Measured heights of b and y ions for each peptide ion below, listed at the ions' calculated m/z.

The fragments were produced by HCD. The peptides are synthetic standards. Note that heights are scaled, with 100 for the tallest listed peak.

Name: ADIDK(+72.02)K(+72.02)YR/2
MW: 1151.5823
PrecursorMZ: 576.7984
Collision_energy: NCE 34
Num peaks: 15
175.119 17 y1
187.071 12 b2
300.155 2 b3
338.182 21 y2
369.711 4 y4^2
415.182 2 b4
427.224 3 y5^2
483.766 5 y6^2
538.298 28 y3
615.298 1 b5
738.414 41 y4
815.415 1 b6
853.441 100 y5
966.525 24 y6
1081.552 7 y7

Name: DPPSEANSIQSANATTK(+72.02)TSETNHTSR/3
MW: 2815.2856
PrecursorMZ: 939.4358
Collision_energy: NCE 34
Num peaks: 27
175.119 37 y1
213.087 60 b2
262.151 12 y2
310.140 22 b3
363.199 22 y3
397.172 12 b4
500.258 18 y4
526.214 12 b5
597.251 13 b6
614.300 20 y5
711.294 14 b7
715.348 29 y6
798.326 17 b8
810.385 10 y14^2
844.391 23 y7
889.419 11 y16^2
911.411 10 b9
931.423 65 y8
1032.470 100 y9
1232.587 51 y10
1302.610 12 y24^2
1333.634 46 y11
1434.682 49 y12
1505.719 26 y13
1619.762 24 y14
1777.831 18 y16
1905.890 12 y17

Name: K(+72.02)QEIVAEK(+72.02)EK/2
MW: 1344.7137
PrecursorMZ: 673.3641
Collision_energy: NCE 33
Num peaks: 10
147.113 100 y1
276.155 58 y2
329.182 93 b2
458.225 51 b3
476.271 49 y3
605.314 16 y4
676.351 49 y5
775.420 67 y6
888.504 50 y7
1017.546 90 y8

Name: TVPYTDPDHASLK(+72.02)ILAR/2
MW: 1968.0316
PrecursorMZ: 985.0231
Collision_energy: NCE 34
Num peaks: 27
175.119 27 y1
201.123 7 b2
246.156 6 y2
298.176 3 b3
359.240 7 y3
472.324 5 y4
540.830 12 y9^2
598.343 5 y10^2
646.870 36 y11^2
672.440 6 y5
704.383 5 y12^2
754.907 18 y13^2
785.524 6 y6
836.439 10 y14^2
872.556 30 y7
884.965 100 y15^2
934.499 2 y16^2
943.594 29 y8
1080.652 36 y9
1195.679 9 y10
1292.732 100 y11
1297.606 8 b12
1407.759 15 y12
1497.722 6 b13
1508.807 14 y13
1671.870 7 y14
1768.923 10 y15

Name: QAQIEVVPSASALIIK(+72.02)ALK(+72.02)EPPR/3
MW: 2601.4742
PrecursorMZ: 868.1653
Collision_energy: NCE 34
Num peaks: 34
175.119 16 y1
200.103 4 b2
272.172 5 y2
328.162 13 b3
369.224 100 y3
441.246 4 b4
498.267 26 y4
541.814 1 y8^2
570.288 5 b5
598.356 1 y9^2
669.357 18 b6
698.383 26 y5
711.440 1 y11^2
768.425 32 b7
811.467 26 y6
865.478 1 b8
882.504 41 y7
952.510 1 b9
1023.547 2 b10
1081.625 1 y19^2
1082.620 32 y8
1110.579 1 b11
1117.636 1 b20^2
1181.616 5 b12
1195.704 33 y9
1294.700 5 b13
1308.789 14 y10
1407.784 2 b14
1421.873 5 y11
1492.910 1 y12
1520.868 2 b15
1579.942 1 y13
1835.064 2 y16
1905.106 1 b18

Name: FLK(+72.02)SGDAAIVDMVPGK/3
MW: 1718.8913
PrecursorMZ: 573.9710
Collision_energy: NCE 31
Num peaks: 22
147.113 70 y1
204.134 13 y2
261.160 11 b2
301.187 100 y3
400.255 9 y4
431.719 2 b8^2
461.276 12 b3
488.261 10 b9^2
531.296 15 y5
537.795 8 b10^2
548.308 1 b4
605.329 5 b5
646.323 29 y6
710.363 1 b13^2
720.356 3 b6
730.377 5 y14^2
745.391 21 y7
787.400 2 b15^2
791.393 9 b7
862.430 22 b8
929.512 15 y9
975.515 2 b9

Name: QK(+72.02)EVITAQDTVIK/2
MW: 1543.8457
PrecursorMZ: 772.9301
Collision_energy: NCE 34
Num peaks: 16
147.113 27 y1
260.197 30 y2
329.182 37 b2
359.265 8 y3
458.225 30 b3
460.313 26 y4
557.293 16 b4
575.340 16 y5
670.377 6 b5
703.398 17 y6
774.436 33 y7
875.483 100 y8
988.567 87 y9
1087.636 39 y10
1216.678 57 y11
1416.794 3 y12

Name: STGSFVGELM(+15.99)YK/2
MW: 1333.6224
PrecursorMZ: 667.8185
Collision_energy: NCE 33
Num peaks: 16
147.113 26 y1
189.087 32 b2
246.108 8 b3
310.176 18 y2
333.140 10 b4
428.218 2 y7^2
457.212 25 y3
480.209 5 b5
570.296 22 y4
579.277 2 b6
699.338 8 y5
756.360 100 y6
855.428 71 y7
1002.496 21 y8
1089.529 9 y9
1146.550 24 y10

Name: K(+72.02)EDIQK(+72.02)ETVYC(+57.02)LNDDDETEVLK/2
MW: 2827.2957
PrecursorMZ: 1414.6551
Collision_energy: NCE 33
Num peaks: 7
260.197 22 y2
330.166 72 b2
445.193 100 b3
558.277 21 b4
589.356 30 y5
686.336 34 b5
1177.522 26 y10

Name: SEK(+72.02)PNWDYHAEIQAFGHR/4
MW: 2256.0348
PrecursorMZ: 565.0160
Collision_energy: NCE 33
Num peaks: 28
156.593 7 y2^2
175.119 76 y1
185.103 6 y3^2
209.103 11 b3^2
217.082 31 b2
258.638 14 y4^2
312.178 9 y2
369.199 80 y3
389.200 6 y10^3
417.198 76 b3
514.767 7 y9^2
516.268 83 y4
583.297 19 y10^2
587.305 100 y5
614.289 20 y15^3
664.828 20 y11^2
715.305 5 b11^2
715.363 53 y6
722.342 7 y12^2
815.381 22 y13^2
828.448 25 y7
872.403 30 y14^2
920.929 11 y15^2
957.490 40 y8
1028.527 48 y9
1165.586 13 y10
1429.602 7 b11
1443.676 5 y12